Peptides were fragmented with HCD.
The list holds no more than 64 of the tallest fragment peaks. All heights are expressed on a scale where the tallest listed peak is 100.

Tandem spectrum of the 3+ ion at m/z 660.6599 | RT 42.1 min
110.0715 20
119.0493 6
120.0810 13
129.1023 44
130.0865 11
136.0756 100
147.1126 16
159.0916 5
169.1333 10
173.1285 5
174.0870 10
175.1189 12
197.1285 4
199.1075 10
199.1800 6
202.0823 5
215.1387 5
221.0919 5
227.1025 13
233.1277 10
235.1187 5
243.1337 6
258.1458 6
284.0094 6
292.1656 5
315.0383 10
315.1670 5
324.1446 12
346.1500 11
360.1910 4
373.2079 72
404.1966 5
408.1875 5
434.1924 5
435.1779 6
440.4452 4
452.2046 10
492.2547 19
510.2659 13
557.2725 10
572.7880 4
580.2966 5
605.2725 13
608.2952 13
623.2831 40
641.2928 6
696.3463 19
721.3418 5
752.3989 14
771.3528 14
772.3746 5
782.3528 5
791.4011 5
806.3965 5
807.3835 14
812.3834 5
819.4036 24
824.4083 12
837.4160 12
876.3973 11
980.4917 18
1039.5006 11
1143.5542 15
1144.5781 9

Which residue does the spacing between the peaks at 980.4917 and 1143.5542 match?
For a gap of 163.0625, the match is tyrosine (Y), with residue mass 163.0633.

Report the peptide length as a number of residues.
16 residues.

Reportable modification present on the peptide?
The answer is no.

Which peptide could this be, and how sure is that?
1. EGYKYPVYGVQWHPEK (confidence 0.99)

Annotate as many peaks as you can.
136.0756 -> imm(Y) | 373.2079 -> y3+ | 129.1023 -> y1-H2O+ | 623.2831 -> b5-H2O+ | 819.4036 -> b7-H2O+ | 110.0715 -> imm(H) | 696.3463 -> y5+ | 492.2547 -> y4-H2O+ | 980.4917 -> y8+ | 147.1126 -> y1+ | 1143.5542 -> y9+ | 807.3835 -> y6-NH3+ | 227.1025 -> int PE | 510.2659 -> y4+ | 324.1446 -> int WH | 824.4083 -> y6+ | 837.4160 -> b7+ | 130.0865 -> y1-NH3+ | 452.2046 -> int QWH | 199.1075 -> int PE-CO | 169.1333 -> int PV-CO | 258.1458 -> y2-H2O+ | 641.2928 -> b5+ | 159.0916 -> imm(W) | 235.1187 -> int HP | 292.1656 -> int YK | 404.1966 -> y6-NH3++ | 221.0919 -> int GY | 806.3965 -> y6-H2O+ | 360.1910 -> int YPV | 197.1285 -> int PV

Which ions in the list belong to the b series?
b5 and b7.

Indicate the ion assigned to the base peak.
The signal at m/z 136.0756 corresponds to imm(Y), namely the immonium ion of tyrosine.

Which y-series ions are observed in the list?
y1, y3, y4, y5, y6, y8 and y9.